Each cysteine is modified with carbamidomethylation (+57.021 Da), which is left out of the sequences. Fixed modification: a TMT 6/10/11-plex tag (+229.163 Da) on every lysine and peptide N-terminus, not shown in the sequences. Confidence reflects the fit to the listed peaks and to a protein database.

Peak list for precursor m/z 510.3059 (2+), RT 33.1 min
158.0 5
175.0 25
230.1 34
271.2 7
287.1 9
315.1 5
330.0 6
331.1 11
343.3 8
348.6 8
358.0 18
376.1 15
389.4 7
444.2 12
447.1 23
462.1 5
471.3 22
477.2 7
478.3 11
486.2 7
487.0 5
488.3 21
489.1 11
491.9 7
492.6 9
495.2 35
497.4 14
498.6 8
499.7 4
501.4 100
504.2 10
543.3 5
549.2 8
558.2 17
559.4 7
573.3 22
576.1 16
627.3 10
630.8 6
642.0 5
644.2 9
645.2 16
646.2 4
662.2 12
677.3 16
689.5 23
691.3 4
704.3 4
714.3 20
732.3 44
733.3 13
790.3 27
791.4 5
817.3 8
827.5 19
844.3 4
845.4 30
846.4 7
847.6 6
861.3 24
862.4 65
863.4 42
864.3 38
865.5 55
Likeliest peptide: GALSSSLR
Match confidence: 0.99
Modifications: only the fixed ones; Chemical formula: C40[13C]4H79N12[15N]O14; Mass error: -0.1 ppm; Bond coverage: 7 of 7; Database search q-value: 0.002; Residues whose order the peaks leave open: none
Peak assignments: 158.0: y1-17, 175.0: y1, 287.1: b1, 330.0: a2, 358.0: b2 or y3-17, 462.1: y4, 471.3: b3, 501.4: precursor-18^2, 549.2: y5, 558.2: b4, 627.3: b5-18, 645.2: b5, 646.2: b5 M+1, 662.2: y6, 704.3: a6, 714.3: b6-18, 732.3: b6, 733.3: y7, 845.4: b7, 846.4: b7 M+1

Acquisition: Organisms in this study: Homo sapiens and Mus musculus. Recorded for this sample: material: hippocampus; tmt channels: Ubqln2 knockout and wild type littermates mixed; method: TMT10-plex SPS-MS3, Orbitrap Fusion; fraction: 7. Protein cleavage by trypsin. The experiment used CID for fragmentation. Fragments were measured at unit resolution, so match them within 0.5 m/z.